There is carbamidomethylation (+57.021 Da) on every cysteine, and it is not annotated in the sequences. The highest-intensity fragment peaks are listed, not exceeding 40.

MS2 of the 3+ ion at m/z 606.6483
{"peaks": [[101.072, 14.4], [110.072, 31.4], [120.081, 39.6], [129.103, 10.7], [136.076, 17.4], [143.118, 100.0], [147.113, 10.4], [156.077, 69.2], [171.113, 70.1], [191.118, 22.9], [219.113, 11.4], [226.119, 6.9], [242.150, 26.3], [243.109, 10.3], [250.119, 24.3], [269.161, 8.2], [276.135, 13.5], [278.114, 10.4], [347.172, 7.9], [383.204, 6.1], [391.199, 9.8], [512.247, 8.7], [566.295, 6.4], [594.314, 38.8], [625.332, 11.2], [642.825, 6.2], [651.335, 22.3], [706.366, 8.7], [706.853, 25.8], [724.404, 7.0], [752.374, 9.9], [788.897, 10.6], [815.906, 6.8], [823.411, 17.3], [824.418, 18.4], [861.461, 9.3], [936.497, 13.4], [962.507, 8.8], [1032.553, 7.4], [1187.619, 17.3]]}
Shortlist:
* AVAFQNPQTHVIENLH (prob. 0.99)
PTMs: none | Share of listed intensity explained: 81% | Bond coverage: 12 of 15 | Neutral mass: 1816.923 Da | Stretches of unproven order: A1-V2, F4-Q5, P7-Q8
Annotated peaks:
- y_1, 156.077
- y_2, 269.161
- y_3, 383.204
- y_4, 512.247
- y_5, 625.332
- y_6, 724.404
- y_7, 861.461
- y_8, 962.507
- y_10, 1187.619
- y_10++, 594.314
- y_11++, 651.335
- y_13++, 788.897
- y_14++, 824.418
- b_2, 171.113
- b_3, 242.150
- y_11-NH3++, 642.825
- y_12-NH3++, 706.853
- y_14-NH3++, 815.906
- a_2, 143.118
- internal AF-CO, 191.118
- internal AF, 219.113
- internal PQ, 226.119
- internal QN, 243.109
- internal FQ, 276.135
- internal AFQ, 347.172
- immonium Q, 101.072
- immonium H, 110.072
- immonium F, 120.081

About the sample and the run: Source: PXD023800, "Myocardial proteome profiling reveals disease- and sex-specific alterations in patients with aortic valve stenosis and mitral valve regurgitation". The sample under study is from Homo sapiens. Conditions of this sample: run type: pooled QC; method: Q Exactive HF-X, label-free data-dependent acquisition, unfractionated. Protein cleavage by trypsin. How were the ions fragmented? By HCD.